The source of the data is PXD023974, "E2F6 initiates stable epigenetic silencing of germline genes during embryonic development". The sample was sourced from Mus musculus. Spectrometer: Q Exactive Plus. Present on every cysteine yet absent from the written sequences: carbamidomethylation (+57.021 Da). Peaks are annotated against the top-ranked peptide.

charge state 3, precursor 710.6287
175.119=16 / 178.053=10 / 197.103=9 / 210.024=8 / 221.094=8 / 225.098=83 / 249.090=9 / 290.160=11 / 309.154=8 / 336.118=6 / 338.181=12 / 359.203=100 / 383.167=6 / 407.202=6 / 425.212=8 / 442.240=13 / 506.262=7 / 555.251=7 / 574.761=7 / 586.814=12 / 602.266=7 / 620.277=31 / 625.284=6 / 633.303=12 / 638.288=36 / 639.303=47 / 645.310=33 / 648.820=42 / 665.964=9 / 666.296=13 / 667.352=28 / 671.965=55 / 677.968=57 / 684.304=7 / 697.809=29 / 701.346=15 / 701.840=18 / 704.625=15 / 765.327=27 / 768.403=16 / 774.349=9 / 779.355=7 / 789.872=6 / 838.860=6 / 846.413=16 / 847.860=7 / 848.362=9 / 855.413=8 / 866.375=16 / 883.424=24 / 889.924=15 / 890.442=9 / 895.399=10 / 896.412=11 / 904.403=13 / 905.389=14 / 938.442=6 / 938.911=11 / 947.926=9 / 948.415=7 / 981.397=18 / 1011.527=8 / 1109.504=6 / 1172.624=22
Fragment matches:
y(1)	175.119
a(2)	197.103
b(2)	225.098
b(3)	338.181
y(3)	359.203
y(6)++	383.167
b(4)-H2O	407.202
b(4)	425.212
y(4)-H3PO4	442.240
y(9)-H3PO4++	506.262
y(9)++	555.251
b(7)-H3PO4	638.288
y(12)-H3PO4++	648.820
y(6)-H3PO4	667.352
precursor-H3PO4+++	677.968
y(12)++	697.809
precursor-H2O+++	704.625
y(6)	765.327
y(7)-H3PO4	768.403
y(16)-H3PO4++	847.860
y(7)-H2O	848.362
y(7)	866.375
y(8)-H3PO4	883.424
y(17)-H3PO4++	904.403
y(18)-H3PO4++	947.926
y(18)-H3PO4++ 13C	948.415
y(8)	981.397
y(9)-H3PO4	1011.527
y(9)	1109.504
Top candidate: HSLSGSS[+79.9663]PGMKDTPQT[+79.9663]PSR (80%) / HSLSGS[+79.9663]SPGMKDTPQT[+79.9663]PSR (15%)
From protein: Serine/arginine repetitive matrix protein 2 (Srrm2, Q8BTI8)
Observed mass: 2128.864 Da